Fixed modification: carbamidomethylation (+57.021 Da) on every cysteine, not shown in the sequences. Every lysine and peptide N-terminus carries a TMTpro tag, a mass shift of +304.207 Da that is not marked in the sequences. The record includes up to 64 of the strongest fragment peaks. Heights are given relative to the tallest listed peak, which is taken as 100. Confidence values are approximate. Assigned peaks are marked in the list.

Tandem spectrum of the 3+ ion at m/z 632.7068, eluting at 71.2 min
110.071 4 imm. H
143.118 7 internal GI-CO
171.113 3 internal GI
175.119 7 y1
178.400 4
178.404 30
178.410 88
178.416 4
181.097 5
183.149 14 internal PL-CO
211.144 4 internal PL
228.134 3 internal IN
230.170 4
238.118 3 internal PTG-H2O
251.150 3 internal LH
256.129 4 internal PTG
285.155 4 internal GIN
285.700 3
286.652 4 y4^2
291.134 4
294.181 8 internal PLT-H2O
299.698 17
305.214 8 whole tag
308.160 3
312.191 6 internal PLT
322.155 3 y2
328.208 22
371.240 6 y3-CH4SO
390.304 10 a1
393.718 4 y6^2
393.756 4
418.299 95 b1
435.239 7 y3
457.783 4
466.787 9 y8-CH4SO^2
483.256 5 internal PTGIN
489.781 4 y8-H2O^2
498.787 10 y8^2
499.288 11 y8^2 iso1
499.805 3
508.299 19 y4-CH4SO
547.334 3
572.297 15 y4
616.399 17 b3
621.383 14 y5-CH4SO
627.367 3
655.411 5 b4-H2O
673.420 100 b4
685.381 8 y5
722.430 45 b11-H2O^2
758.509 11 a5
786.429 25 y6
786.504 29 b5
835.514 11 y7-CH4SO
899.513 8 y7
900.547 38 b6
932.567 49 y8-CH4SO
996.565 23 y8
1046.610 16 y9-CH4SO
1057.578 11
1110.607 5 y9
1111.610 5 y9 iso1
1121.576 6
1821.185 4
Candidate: LPTGINPLTLHIM(ox)R
Posterior probability: 99%
Formula: C79[13C]7H147N21[15N]2O22S
Intensity explained: 76%
Cleavages seen: 12 of 13
Protein: WD repeat-containing protein 44 (WDR44, Q5JSH3)
Residues whose order the peaks leave open: P2-T3

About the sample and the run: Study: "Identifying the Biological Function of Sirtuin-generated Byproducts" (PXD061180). The biological source of the sample is Homo sapiens. The protease used was trypsin. The peptide ions were fragmented by HCD; the mass spectrometer was Orbitrap Fusion Lumos.